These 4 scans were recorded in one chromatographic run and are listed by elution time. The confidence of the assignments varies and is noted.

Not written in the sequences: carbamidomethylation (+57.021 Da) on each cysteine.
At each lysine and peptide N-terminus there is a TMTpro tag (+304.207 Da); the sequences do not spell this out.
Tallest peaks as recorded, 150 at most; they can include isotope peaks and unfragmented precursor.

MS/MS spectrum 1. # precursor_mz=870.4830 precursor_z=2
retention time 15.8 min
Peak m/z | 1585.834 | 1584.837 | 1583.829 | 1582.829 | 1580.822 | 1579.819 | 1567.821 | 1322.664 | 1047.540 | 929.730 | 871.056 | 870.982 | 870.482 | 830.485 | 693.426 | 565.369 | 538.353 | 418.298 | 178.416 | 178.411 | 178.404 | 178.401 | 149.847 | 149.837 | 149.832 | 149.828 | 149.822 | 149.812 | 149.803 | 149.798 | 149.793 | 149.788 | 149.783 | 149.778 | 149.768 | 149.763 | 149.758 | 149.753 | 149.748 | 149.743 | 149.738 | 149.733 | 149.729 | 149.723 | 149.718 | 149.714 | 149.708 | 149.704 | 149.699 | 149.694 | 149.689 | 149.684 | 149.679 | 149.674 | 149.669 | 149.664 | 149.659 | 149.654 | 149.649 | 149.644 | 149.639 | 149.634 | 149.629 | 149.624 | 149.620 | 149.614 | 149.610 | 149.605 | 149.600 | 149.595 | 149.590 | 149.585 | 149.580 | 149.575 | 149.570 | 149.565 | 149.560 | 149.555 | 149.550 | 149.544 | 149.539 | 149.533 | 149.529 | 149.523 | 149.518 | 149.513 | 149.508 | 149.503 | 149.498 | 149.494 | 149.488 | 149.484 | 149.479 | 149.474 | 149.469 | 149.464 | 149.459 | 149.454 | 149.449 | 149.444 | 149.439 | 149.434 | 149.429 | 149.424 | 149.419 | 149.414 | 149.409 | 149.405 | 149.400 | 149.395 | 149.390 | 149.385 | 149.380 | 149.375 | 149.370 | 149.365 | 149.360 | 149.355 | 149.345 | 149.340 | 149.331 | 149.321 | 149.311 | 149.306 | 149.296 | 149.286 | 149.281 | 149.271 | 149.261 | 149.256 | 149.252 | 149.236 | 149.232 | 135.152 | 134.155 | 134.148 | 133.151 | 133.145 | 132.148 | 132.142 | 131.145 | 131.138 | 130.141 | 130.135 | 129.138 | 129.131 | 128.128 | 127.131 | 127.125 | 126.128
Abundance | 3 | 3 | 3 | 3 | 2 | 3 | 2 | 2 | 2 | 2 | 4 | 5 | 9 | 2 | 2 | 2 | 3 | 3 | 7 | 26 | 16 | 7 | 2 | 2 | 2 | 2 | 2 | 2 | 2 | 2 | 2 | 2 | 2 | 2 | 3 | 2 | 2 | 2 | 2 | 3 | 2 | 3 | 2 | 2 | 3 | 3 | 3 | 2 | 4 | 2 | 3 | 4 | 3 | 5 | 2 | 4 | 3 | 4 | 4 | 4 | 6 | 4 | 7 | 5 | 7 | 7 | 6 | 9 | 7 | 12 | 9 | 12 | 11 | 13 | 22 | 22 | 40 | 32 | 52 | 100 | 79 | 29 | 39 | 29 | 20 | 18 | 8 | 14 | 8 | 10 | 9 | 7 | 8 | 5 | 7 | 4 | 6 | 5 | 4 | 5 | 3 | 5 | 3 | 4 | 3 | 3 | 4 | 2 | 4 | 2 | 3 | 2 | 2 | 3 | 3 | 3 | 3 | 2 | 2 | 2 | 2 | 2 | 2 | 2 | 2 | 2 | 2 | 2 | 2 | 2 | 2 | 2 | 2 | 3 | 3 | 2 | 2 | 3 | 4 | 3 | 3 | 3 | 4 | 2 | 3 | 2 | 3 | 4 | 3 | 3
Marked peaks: nothing assigned
Plausible peptides: none found

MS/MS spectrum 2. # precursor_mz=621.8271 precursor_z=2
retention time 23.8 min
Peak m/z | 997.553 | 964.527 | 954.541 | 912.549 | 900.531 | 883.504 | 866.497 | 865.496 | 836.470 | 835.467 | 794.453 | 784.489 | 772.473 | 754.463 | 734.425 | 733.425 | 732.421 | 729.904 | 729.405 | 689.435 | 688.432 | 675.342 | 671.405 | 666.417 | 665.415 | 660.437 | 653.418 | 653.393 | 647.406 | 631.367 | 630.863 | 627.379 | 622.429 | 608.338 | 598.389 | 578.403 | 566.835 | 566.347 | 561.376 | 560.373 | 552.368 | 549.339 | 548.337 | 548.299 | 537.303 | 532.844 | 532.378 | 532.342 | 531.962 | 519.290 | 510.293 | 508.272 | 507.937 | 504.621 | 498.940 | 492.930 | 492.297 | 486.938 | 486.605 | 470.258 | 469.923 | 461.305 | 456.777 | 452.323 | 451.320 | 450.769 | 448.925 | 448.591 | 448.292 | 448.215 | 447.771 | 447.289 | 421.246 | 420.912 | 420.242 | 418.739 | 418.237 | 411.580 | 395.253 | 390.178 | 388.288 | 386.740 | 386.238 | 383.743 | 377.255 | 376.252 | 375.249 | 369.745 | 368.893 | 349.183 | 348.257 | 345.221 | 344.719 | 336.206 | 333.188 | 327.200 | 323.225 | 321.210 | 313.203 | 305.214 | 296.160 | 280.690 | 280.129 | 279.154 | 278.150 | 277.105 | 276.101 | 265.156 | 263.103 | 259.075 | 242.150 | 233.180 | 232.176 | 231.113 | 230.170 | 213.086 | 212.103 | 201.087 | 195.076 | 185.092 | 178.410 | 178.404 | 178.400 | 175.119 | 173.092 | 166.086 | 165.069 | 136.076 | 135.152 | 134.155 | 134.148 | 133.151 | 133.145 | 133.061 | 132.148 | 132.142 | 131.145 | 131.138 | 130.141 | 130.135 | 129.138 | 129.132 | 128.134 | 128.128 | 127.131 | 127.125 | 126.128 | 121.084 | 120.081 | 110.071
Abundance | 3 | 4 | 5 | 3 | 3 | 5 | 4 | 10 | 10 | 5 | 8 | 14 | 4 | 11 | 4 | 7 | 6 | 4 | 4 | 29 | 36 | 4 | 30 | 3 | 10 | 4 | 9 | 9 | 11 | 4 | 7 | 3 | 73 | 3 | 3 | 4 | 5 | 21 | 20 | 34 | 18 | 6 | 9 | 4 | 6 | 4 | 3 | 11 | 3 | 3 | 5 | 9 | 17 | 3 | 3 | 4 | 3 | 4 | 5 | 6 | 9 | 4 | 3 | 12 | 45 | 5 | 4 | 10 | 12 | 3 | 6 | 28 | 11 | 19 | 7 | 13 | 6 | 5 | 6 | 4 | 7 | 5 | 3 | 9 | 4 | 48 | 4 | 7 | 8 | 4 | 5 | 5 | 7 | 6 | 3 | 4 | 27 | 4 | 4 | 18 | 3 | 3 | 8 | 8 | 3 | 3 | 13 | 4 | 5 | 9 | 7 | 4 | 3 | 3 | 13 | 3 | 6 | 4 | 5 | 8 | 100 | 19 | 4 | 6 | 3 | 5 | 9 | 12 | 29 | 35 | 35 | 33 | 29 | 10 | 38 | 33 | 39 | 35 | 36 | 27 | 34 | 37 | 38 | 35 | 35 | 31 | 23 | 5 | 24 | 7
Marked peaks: 280.129 (y2+), 376.252 (b1+), 447.289 (b2+), 560.373 (b3+), 688.432 (b4+), 835.467 (b5+), 263.103 (y2-NH3+), 390.178 (y3-H2O+), 671.405 (b4-NH3+), 348.257 (a1+), 532.378 (a3+), 660.437 (a4+), 120.081 (imm(F)), 305.214 (tag ion), 126.128 (tag reporter), 127.125 (tag reporter), 127.131 (tag reporter), 128.128 (tag reporter), 128.134 (tag reporter), 129.132 (tag reporter), 129.138 (tag reporter), 130.135 (tag reporter), 130.141 (tag reporter), 131.138 (tag reporter), 131.145 (tag reporter), 132.142 (tag reporter), 132.148 (tag reporter), 133.145 (tag reporter), 133.151 (tag reporter), 134.148 (tag reporter), 134.155 (tag reporter), 135.152 (tag reporter), 121.084 (imm(F) M+1), 377.255 (b1+ M+1), 448.292 (b2+ M+1), 561.376 (b3+ M+1), 689.435 (b4+ M+1)
Plausible peptides:
1) AALQM(+15.99)QFN 99%
Explained intensity: 49%
Bonds covered: 6 of 7
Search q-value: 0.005
Peptide ends: one end was not made by the enzyme
Residues the ladder does not order: F7-N8

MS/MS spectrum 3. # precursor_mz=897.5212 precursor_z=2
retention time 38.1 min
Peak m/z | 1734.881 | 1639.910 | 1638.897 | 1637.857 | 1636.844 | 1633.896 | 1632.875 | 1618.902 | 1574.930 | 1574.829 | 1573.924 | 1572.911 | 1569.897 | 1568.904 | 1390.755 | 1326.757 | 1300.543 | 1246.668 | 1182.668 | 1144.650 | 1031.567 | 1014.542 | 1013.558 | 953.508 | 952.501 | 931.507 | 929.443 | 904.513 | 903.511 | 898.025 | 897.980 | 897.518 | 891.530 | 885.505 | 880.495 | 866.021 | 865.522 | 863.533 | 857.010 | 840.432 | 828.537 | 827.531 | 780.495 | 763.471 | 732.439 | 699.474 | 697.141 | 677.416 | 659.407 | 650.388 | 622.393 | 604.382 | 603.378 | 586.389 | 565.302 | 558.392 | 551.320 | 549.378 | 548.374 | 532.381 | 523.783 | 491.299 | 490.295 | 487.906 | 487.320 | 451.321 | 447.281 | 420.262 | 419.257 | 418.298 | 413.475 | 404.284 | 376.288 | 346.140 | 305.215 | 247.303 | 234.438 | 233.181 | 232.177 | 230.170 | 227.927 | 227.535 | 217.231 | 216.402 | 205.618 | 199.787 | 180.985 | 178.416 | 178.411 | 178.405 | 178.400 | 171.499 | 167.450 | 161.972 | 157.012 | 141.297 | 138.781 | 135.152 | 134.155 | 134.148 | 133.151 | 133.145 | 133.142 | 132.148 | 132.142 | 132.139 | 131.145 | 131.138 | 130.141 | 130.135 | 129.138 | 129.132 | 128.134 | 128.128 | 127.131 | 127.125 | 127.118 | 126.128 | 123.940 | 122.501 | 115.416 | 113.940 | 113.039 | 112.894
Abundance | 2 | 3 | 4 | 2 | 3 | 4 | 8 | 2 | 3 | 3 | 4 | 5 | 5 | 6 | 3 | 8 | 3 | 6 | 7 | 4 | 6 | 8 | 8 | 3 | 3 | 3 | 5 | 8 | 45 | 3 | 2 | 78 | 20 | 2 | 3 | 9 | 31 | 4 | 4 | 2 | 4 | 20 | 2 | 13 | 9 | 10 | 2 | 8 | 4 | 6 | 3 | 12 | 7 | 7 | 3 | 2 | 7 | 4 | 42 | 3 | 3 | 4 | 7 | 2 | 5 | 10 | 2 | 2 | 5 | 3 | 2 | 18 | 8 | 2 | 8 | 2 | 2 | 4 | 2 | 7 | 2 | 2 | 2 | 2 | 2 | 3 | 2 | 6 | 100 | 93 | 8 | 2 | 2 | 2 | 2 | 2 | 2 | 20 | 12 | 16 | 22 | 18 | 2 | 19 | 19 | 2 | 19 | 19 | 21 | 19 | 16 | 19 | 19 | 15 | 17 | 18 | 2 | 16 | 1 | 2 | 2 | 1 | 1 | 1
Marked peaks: 451.321 (y1+), 548.374 (y2+), 677.416 (y3+), 903.511 (y5+), 1031.567 (y6+), 1144.650 (y7+), 1390.755 (y9+), 404.284 (b1+), 551.320 (b2+), 650.388 (b3+), 763.471 (b4+), 891.530 (b5+), 1246.668 (b8+), 659.407 (y3-H2O+), 885.505 (y5-H2O+), 1013.558 (y6-H2O+), 1014.542 (y6-NH3+), 1326.757 (y9-CH4SO+), 487.320 (b2-CH4SO+), 586.389 (b3-CH4SO+), 699.474 (b4-CH4SO+), 827.531 (b5-CH4SO+), 1182.668 (b8-CH4SO+), 376.288 (a1+), 622.393 (a3+), 863.533 (a5+), 865.522 (p-CH4SO++), 897.518 (p++), 305.215 (tag ion), 126.128 (tag reporter), 127.125 (tag reporter), 127.131 (tag reporter), 128.128 (tag reporter), 128.134 (tag reporter), 129.132 (tag reporter), 129.138 (tag reporter), 130.135 (tag reporter), 130.141 (tag reporter), 131.138 (tag reporter), 131.145 (tag reporter), 132.139 (tag reporter), 132.142 (tag reporter), 132.148 (tag reporter), 133.142 (tag reporter), 133.145 (tag reporter), 133.151 (tag reporter), 134.148 (tag reporter), 134.155 (tag reporter), 135.152 (tag reporter), 549.378 (y2+ M+1), 828.537 (b5-CH4SO+ M+1), 866.021 (p-CH4SO++ M+1), 898.025 (p++ M+1), 904.513 (y5+ M+1)
Plausible peptides:
1) VM(+15.99)VLQPEEPK 99%
Explained intensity: 65%
Bonds covered: 8 of 9
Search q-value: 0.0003
Peptide ends: one end was not made by the enzyme
Residues the ladder does not order: P6-E7

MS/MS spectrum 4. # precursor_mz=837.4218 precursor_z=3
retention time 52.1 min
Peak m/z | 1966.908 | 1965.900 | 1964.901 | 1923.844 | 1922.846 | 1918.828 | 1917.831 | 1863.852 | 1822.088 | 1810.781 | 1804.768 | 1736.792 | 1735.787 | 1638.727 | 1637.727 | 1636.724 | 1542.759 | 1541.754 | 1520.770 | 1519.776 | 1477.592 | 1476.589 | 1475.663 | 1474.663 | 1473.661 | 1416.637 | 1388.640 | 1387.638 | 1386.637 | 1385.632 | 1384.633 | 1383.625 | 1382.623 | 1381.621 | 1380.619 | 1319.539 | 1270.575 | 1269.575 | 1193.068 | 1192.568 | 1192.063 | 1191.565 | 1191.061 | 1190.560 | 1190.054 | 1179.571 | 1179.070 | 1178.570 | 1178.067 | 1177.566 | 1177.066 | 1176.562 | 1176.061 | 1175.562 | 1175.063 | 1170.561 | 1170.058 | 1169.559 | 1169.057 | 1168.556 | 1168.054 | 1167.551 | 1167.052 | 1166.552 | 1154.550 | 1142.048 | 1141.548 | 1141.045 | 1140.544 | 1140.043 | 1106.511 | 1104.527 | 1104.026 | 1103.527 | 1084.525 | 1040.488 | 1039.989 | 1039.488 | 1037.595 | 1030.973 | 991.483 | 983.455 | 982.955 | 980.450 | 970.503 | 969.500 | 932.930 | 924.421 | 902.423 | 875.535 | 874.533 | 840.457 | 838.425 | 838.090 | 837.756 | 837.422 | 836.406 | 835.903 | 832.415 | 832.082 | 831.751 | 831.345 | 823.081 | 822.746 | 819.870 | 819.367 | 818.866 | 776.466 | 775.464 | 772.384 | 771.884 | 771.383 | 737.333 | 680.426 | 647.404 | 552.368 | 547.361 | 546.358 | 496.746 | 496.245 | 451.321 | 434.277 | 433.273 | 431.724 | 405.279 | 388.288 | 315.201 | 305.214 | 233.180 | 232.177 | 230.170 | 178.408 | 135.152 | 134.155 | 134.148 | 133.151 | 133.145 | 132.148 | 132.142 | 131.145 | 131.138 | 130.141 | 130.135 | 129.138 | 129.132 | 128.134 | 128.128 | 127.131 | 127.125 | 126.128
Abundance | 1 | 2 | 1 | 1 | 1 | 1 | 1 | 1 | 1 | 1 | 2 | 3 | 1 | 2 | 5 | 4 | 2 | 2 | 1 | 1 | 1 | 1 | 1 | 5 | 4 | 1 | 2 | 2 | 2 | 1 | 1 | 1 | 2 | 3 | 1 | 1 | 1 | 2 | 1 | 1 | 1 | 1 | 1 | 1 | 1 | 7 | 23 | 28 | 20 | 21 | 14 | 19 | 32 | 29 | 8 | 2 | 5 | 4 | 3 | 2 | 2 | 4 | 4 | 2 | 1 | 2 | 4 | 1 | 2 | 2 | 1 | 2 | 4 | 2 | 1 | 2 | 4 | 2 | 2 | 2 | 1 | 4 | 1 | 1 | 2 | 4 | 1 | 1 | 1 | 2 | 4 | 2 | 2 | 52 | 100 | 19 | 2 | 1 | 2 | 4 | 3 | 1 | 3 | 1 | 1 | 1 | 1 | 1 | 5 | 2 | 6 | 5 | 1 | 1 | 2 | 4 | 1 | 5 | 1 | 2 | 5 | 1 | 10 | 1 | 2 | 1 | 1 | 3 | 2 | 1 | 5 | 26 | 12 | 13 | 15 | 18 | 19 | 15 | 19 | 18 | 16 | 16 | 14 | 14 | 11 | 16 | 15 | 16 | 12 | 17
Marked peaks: 451.321 (y1+), 552.368 (y2+), 680.426 (y3+), 840.457 (y4+), 991.483 (y5+), 496.245 (y5++), 1106.511 (y6+), 1269.575 (y7+), 1416.637 (y8+), 1473.661 (y9+), 737.333 (y9++), 1636.724 (y10+), 818.866 (y10++), 1735.787 (y11+), 1863.852 (y12+), 1964.901 (y13+), 982.955 (y13++), 1039.488 (y14++), 433.273 (b1+), 546.358 (b2+), 647.404 (b3+), 775.464 (b4+), 874.533 (b5+), 1037.595 (b6+), 1519.776 (b10+), 1030.973 (y14-NH3++), 405.279 (a1+), 831.751 (p-NH3+++), 837.422 (p+++), 305.214 (tag ion), 126.128 (tag reporter), 127.125 (tag reporter), 127.131 (tag reporter), 128.128 (tag reporter), 128.134 (tag reporter), 129.132 (tag reporter), 129.138 (tag reporter), 130.135 (tag reporter), 130.141 (tag reporter), 131.138 (tag reporter), 131.145 (tag reporter), 132.142 (tag reporter), 132.148 (tag reporter), 133.145 (tag reporter), 133.151 (tag reporter), 134.148 (tag reporter), 134.155 (tag reporter), 135.152 (tag reporter), 434.277 (b1+ M+1), 496.746 (y5++ M+1), 547.361 (b2+ M+1), 776.466 (b4+ M+1), 819.367 (y10++ M+1), 819.870 (y10++ M+2), 832.082 (p-NH3+++ M+1), 832.415 (p-NH3+++ M+2), 875.535 (b5+ M+1), 1039.989 (y14++ M+1), 1040.488 (y14++ M+2), 1270.575 (y7+ M+1), 1474.663 (y9+ M+1), 1475.663 (y9+ M+2), 1520.770 (b10+ M+1), 1637.727 (y10+ M+1), 1638.727 (y10+ M+2), 1965.900 (y13+ M+1), 1966.908 (y13+ M+2)
Plausible peptides:
1) QITQVYGFYDECQTK with a sodium ion in place of a proton (+21.982 Da) (unlocalised) 90%

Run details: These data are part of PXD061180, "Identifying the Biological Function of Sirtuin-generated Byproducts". Organism(s): Homo sapiens. Conditions of this sample: strain: HCT116; material: cell lysate; extract: soluble fraction after 48-58 °C heat gradient; multiplexed treatments: water control, O-acetyl-ADP-ribose, ADP-ribose, nicotinamide, NAD, AMP (1 mM each). Digestion: trypsin. Measured on Orbitrap Fusion Lumos (HCD).